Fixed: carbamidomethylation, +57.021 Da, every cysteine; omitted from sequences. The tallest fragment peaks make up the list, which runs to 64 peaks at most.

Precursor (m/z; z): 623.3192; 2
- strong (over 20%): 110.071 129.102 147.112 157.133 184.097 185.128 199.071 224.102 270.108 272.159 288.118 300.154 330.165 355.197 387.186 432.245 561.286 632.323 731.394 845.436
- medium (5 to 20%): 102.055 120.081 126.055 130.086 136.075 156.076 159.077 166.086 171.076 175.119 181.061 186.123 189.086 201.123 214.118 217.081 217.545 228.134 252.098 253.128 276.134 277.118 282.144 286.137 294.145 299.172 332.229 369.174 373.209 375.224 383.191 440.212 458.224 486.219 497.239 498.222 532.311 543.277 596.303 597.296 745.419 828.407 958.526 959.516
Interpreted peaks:
- 147.112: y1
- 375.224: y2
- 432.245: y3
- 561.286: y4
- 632.323: y5
- 731.394: y6
- 845.436: y7
- 958.526: y8
- 217.081: b2
- 288.118: b3
- 129.102: y1-18
- 130.086: y1-17
- 543.277: y4-18
- 828.407: y7-17
- 199.071: b2-18
- 270.108: b3-18
- 383.191: b4-18
- 497.239: b5-18
- 498.222: b5-17
- 596.303: b6-18
- 102.055: a1
- 189.086: a2
- 157.133: AI-28 internal
- 159.077: SA internal
- 185.128: AI internal
- 186.123: NV-28 internal
- 214.118: NV internal
- 228.134: IN internal
- 272.159: SAI internal
- 282.144: VAE-18 internal
- 286.137: GK[Succinyl] internal
- 299.172: AIN internal
- 300.154: VAE internal
- 486.219: AEGK[Succinyl] internal
Possible peptides:
#1 ESAINVAEGK[Succinyl]K: near certain
Calculated monoisotopic mass: 1244.6248 Da | Intensity explained: 62% | Bonds covered: 9 of 10 | Precursor neutral mass: 1244.624 Da | Order taken from the database: E1-S2

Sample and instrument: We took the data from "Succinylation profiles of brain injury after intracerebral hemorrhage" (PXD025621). Taxonomy: Mus musculus. Recorded for this sample: strain: C57BL/6; material: brain tissue; treatment: sham (saline injection); time: 3 days after surgery; extract: succinyllysine-enriched peptides. The proteins underwent trypsin digestion. The fragmentation method was HCD, and the measurements were made on Q Exactive HF.